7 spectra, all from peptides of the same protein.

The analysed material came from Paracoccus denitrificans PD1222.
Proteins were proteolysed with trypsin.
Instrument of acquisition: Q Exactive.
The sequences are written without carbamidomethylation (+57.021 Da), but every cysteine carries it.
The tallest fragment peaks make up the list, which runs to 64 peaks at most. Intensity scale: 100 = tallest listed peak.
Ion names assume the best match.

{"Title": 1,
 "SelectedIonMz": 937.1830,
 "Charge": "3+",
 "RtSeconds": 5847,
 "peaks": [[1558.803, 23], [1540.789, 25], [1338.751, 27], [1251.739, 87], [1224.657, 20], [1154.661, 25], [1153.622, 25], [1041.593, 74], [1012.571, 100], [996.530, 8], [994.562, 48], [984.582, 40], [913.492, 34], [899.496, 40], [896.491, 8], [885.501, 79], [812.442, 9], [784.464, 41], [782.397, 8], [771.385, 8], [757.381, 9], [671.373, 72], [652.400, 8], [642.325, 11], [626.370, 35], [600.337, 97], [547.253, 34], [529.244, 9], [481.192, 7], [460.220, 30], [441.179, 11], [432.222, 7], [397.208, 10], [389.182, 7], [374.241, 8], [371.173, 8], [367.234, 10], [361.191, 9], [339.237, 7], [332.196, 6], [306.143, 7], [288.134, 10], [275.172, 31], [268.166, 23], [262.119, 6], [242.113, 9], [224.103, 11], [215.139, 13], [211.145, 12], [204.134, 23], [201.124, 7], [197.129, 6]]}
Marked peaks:
y2	204.13
y3	275.17
y4	374.24
y6	600.34
y7	671.37
y8	784.46
y9	885.50
y10	984.58
y11	1041.59
y12	1154.66
y13	1251.74
y13++	626.37
y14	1338.75
y19++	899.50
b7	812.44
b8	913.49
b9	1012.57
b15	1558.80
b9-H2O	994.56
b15-H2O	1540.79
b15-NH3++	771.39
int. VP	197.13
int. VT	201.12
int. PI	211.15
int. TI	215.14
int. PGS-H2O	224.10
int. PGS	242.11
int. PIG	268.17
int. SFA-H2O	288.13
int. SFA	306.14
int. PIGV	367.23
int. PGSF	389.18
int. APEV	397.21
int. PGSFA	460.22
int. PGSFAS	547.25
Match: LKQVEDVTVPGSFASPIGVTIAPEVAGK [99%]

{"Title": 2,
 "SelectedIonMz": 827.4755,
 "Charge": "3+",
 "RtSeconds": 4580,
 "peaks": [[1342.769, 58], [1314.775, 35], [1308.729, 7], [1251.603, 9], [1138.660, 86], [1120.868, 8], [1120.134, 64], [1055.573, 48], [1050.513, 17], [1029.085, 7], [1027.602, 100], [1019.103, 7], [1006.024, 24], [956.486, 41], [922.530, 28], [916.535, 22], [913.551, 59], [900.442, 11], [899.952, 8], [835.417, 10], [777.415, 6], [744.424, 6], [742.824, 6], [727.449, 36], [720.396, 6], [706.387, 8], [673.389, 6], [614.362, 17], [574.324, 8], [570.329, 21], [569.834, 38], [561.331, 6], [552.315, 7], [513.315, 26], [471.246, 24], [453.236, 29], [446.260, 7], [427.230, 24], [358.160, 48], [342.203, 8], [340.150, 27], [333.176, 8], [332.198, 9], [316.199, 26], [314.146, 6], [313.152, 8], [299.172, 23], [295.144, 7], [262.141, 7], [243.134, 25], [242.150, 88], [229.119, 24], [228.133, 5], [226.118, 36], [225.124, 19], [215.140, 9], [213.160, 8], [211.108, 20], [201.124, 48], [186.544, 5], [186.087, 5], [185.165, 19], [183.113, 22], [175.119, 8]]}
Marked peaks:
y1	175.12
y4	513.32
y5	614.36
y6	727.45
y8	913.55
y10	1138.66
y10++	569.83
y17++	922.53
y19++	1027.60
y21++	1120.13
b2	242.15
b3	299.17
b4	427.23
b13	1342.77
b2-NH3	225.12
a13	1314.78
int. VL-CO	185.17
int. QG	186.09
int. VL	213.16
int. LT	215.14
int. QP	226.12
int. AGV	228.13
int. PQS	313.15
int. QGQ	314.15
Match: LQGQPLPRPQAGVPQSVLTPLQR [99%]
Likely interfering peptide: EVELVIEDDQQKPDVAVQIADK (3+, m/z 827.76): b2 229.12, y2 262.14, y3 333.18, b3 358.16, y4 446.26, b4 471.25, y5 574.32, y6 673.39, y7 744.42, y10 1055.57

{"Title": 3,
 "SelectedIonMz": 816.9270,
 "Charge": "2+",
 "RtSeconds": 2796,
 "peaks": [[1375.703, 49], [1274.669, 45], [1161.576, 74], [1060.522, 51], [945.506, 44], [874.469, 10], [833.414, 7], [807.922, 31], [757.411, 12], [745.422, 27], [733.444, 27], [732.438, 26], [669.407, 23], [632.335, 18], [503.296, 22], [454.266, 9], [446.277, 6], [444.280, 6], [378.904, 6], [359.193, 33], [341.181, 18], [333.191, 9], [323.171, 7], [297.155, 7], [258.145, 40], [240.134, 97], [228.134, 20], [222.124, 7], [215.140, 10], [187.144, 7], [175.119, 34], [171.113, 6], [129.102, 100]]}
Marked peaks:
y1	175.12
y3	333.19
y5	503.30
y6	632.34
y7	745.42
y8	874.47
y9	945.51
y10	1060.52
y11	1161.58
y12	1274.67
y13	1375.70
b2	258.15
b3	359.19
b2-H2O	240.13
b3-H2O	341.18
b4-H2O	454.27
parent-H2O++	807.92
int. AV	171.11
int. TL-CO	187.14
int. TL	215.14
int. KTLT	444.28
Match: EKTLTDAEIEAVSAR [99%]

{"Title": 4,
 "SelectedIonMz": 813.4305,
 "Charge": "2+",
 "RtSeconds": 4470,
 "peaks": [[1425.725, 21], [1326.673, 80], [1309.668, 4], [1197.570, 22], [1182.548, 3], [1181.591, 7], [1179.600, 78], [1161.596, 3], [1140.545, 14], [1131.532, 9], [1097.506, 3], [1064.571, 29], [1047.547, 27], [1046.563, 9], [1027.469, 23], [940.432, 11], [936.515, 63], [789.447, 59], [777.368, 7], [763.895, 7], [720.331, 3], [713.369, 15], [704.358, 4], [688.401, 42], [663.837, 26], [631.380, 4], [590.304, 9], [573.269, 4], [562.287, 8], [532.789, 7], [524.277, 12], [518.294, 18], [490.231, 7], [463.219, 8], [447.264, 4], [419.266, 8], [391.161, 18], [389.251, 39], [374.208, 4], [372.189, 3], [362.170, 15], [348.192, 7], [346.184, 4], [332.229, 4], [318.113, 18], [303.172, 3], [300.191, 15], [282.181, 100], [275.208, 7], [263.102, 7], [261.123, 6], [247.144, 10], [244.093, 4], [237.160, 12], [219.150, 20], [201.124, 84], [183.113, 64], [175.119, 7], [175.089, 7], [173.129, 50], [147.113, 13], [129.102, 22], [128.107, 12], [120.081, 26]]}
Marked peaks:
y1	147.11
y2	275.21
y3	332.23
y4	389.25
y5	518.29
y6	631.38
y7	688.40
y8	789.45
y9	936.52
y10	1064.57
y10++	532.79
y11	1179.60
y11++	590.30
y12	1326.67
y12++	663.84
y13	1425.73
y13++	713.37
y14++	763.90
b2	201.12
b3	300.19
b4	447.26
b5	562.29
y1-H2O	129.10
y10-H2O	1046.56
y10-NH3	1047.55
y10-NH3++	524.28
y11-H2O	1161.60
b2-H2O	183.11
b3-H2O	282.18
a2	173.13
a4	419.27
int. VF-CO	219.15
int. DQ	244.09
int. VF	247.14
int. FD	263.10
int. TVF	348.19
int. VFD	362.17
int. EGGK	372.19
int. FDQ	391.16
int. TVFD	463.22
int. VFDQ	490.23
F immonium	120.08
Match: VTVFDQFTGLEGGKK [99%]
Likely interfering peptide: AMDIGLSYCSAIGGGR (2+, m/z 814.38): y1 175.12, b3 318.11, y4 346.18, y8 777.37, y9 940.43, y10 1027.47, y11 1140.55, y12 1197.57

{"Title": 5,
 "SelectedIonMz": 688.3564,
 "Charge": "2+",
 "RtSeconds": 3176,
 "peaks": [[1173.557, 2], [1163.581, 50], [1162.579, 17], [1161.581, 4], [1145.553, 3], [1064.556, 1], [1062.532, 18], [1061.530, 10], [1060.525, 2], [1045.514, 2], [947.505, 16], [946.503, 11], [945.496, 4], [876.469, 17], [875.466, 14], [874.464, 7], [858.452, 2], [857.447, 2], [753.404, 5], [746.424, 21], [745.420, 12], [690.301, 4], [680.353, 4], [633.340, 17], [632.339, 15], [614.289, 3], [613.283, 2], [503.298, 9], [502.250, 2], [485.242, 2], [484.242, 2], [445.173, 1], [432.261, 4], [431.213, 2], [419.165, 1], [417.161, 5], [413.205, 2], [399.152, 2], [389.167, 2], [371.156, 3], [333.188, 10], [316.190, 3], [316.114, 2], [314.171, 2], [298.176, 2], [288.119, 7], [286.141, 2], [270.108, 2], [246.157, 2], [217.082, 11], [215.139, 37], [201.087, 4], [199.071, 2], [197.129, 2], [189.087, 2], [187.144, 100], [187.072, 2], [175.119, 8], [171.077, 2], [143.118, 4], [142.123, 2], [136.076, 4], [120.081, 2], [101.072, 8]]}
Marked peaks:
y1	175.12
y2	246.16
y3	333.19
y4	432.26
y5	503.30
y6	632.34
y7	745.42
y8	874.46
y9	945.50
y10	1060.53
y11	1161.58
b2	215.14
b3	316.19
b4	431.21
b5	502.25
y8-NH3	857.45
b2-H2O	197.13
b3-H2O	298.18
b4-H2O	413.21
b5-H2O	484.24
b6-H2O	613.28
a2	187.14
int. DA	187.07
int. TD-CO	189.09
int. TD-H2O	199.07
int. AE	201.09
int. TD	217.08
int. TDA-H2O	270.11
int. TDA	288.12
int. AEI	314.17
int. DAE	316.11
int. TDAE	417.16
y8-NH3 iso1	858.45
Match: TLTDAEIEAVSAR [99%]

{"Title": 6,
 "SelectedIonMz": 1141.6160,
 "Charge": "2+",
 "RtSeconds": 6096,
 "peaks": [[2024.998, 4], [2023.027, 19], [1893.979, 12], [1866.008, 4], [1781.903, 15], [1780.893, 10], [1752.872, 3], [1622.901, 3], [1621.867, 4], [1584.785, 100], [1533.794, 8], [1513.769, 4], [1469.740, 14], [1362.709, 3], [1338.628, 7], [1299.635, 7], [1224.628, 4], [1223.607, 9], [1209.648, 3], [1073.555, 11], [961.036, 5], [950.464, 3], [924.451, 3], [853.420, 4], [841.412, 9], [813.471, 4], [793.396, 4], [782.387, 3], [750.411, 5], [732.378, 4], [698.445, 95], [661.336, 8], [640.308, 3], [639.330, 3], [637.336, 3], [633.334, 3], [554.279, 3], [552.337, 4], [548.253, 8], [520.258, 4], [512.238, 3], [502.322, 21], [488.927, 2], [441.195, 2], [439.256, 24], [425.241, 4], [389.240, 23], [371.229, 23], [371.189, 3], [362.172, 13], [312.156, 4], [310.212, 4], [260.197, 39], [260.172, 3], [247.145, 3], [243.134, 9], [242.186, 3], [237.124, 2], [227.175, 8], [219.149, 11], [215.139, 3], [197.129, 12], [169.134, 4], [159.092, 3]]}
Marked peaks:
y2	260.20
y3	389.24
y4	502.32
y6	698.45
y7	813.47
y15	1621.87
y17++	961.04
b2	247.15
b3	362.17
b4	548.25
b5	661.34
b6	732.38
b9	1073.56
b11	1299.64
b13	1469.74
b14	1584.79
b15++	841.41
b16	1780.89
b17	1893.98
b18	2023.03
y2-H2O	242.19
y3-H2O	371.23
a2	219.15
a4	520.26
int. PV-CO	169.13
int. PV	197.13
int. IE-CO	215.14
int. IE	243.13
int. PVI	310.21
int. VDP	312.16
int. DPVI	425.24
int. PVIE	439.26
int. PEAVD	512.24
int. PVIEI	552.34
W immonium	159.09
b16 iso1	1781.90
Match: FVDWLAANRPEAVDPVIEIK [99%]

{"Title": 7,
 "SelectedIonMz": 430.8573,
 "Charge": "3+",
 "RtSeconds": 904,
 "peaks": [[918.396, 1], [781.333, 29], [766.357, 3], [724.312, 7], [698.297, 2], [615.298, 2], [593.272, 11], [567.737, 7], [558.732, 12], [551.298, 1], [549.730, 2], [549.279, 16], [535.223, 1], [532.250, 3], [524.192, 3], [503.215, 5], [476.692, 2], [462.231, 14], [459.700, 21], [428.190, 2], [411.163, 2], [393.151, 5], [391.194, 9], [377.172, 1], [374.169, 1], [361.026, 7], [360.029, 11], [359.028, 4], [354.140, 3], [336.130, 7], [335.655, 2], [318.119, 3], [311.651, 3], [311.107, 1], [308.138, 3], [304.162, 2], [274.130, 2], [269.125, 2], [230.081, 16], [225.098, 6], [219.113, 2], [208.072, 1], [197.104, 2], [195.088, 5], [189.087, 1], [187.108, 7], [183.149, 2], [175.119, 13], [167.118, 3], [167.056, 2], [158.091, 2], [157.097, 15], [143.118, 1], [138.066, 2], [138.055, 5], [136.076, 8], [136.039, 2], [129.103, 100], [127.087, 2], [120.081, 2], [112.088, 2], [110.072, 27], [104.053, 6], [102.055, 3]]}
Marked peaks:
y1	175.12
y2	304.16
y3	391.19
y4	462.23
y5	593.27
y6	724.31
y7	781.33
y8	918.40
y8++	459.70
y9++	503.22
y10++	567.74
b2	157.10
b7	698.30
b11++	558.73
y1-NH3	158.09
y3-NH3	374.17
a2	129.10
int. HG	195.09
int. SH-CO	197.10
int. SH	225.10
int. ESH-H2O	336.13
int. ESH	354.14
int. ESHG	411.16
E immonium	102.06
M immonium	104.05
H immonium	110.07
R-NH3 immonium	112.09
Match: GVESHGMMASER [99%]

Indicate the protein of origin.
Phenylalanine--tRNA ligase beta subunit (pheT, A1B4B0).

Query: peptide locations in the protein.
GVESHGMMASER (112-123), FVDWLAANRPEAVDPVIEIK (146-165), LKQVEDVTVPGSFASPIGVTIAPEVAGK (191-218), LQGQPLPRPQAGVPQSVLTPLQR (473-495), VTVFDQFTGLEGGKK (740-754), EKTLTDAEIEAVSAR (766-780), TLTDAEIEAVSAR (768-780).

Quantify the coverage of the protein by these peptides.
Covered: 113 of 795 residues = 14%.